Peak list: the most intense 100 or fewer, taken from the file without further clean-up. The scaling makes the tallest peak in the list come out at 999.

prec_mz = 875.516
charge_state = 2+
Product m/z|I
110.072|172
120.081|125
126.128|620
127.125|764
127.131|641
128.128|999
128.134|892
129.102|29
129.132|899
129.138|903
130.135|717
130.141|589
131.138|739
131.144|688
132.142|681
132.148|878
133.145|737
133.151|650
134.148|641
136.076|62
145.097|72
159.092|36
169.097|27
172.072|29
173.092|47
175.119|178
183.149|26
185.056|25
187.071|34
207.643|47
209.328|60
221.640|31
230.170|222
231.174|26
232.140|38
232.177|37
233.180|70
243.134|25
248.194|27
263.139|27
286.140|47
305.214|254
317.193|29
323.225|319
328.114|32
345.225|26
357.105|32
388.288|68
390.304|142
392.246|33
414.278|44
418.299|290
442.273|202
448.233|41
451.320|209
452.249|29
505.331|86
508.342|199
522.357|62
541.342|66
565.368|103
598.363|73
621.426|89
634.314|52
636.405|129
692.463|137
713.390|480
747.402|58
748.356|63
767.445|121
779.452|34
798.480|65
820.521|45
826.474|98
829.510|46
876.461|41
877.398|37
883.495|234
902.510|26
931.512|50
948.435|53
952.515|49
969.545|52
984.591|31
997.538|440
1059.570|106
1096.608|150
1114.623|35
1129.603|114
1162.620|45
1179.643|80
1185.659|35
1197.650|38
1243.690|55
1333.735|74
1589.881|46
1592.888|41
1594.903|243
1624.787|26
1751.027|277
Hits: {"[TMTpro]-IFAMYQALGK[TMTpro]": "99%"}
Molecular formula: C70[13C]14H134N14[15N]4O19S
Calculated mass: 1749.0144 Da
What each peak is: 451.320: y1; 508.342: y2; 621.426: y3; 692.463: y4; 820.521: y5; 1114.623: y7; 1185.659: y8; 418.299: b1; 565.368: b2; 636.405: b3; 767.445: b4; 1129.603: b7; 390.304: a1; 120.081: Imm-F; 136.076: Imm-Y; 305.214: cleaved tag; 126.128: reporter; 127.125: reporter; 127.131: reporter; 128.128: reporter; 128.134: reporter; 129.132: reporter; 129.138: reporter; 130.135: reporter; 130.141: reporter; 131.138: reporter; 131.144: reporter; 132.142: reporter; 132.148: reporter; 133.145: reporter; 133.151: reporter; 134.148: reporter

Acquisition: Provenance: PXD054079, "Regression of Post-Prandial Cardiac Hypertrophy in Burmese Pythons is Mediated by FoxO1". In terms of species, the sample is from Python bivittatus. Conditions of this sample: material: heart ventricle tissue; mixed: pooled feeding timepoints (TMT multiplex). Proteolysis: trypsin. Mass spectrometer: Q Exactive HF-X. Fragment m/z values are singly charged equivalents where a charge could be assigned, and as recorded otherwise.